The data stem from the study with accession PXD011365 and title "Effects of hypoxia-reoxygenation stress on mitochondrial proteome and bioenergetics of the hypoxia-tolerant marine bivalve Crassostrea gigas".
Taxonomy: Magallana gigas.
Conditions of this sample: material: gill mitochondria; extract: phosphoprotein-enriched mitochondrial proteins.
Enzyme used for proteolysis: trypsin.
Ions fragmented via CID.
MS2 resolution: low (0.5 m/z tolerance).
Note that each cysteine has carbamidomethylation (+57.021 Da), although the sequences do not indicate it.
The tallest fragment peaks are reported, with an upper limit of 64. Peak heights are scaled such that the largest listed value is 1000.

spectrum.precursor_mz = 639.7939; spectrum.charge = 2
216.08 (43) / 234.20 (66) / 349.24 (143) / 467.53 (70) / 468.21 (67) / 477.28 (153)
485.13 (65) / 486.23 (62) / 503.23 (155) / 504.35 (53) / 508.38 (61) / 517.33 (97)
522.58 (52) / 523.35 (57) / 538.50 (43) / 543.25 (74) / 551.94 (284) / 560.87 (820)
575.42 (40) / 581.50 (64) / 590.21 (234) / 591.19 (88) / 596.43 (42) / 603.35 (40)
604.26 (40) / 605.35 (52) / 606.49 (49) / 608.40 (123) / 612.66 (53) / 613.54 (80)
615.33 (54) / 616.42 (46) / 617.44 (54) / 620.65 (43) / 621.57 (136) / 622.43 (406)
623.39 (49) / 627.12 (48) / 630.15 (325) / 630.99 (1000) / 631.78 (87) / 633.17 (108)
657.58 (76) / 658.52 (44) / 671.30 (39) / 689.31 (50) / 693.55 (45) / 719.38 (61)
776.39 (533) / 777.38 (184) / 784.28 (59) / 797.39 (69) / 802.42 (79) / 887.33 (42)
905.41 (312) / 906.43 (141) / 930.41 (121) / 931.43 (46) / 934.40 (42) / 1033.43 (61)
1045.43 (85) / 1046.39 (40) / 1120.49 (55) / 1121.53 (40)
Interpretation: SASQEGELQDSK
Reliability: firm, 99%
Not ruled out: n/a
PTMs: none
Formula: C50H83N15O24
Precursor mass error: -0.2 ppm
Intensity explained: 67%
Backbone bonds with an ion: 10 of 11
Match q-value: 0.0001
Interpreted peaks: precursor-H2O 2+ (630.99), y10 2+ (560.87), y7 (776.39), y8 (905.41), y10-H2O 2+ (551.94), y5 (590.21), y7 iso1 (777.38), b5 (503.23), y4 (477.28), y3 (349.24), y8 iso1 (906.43), b9 (930.41), y9 2+ (517.33), y5 iso1 (591.19), b10 (1045.43), b8 (802.42), b6-NH3 (543.25), y2 (234.20), b5-H2O (485.13), y9 (1033.43), y6 (719.38), b8-H2O (784.28), y10 (1120.49), b5 iso1 (504.35), b7 (689.31), b9 iso1 (931.43), y2-H2O (216.08), y11 2+ (596.43), y8-H2O (887.33), y10 iso1 (1121.53), b10 iso1 (1046.39), b7-H2O (671.30)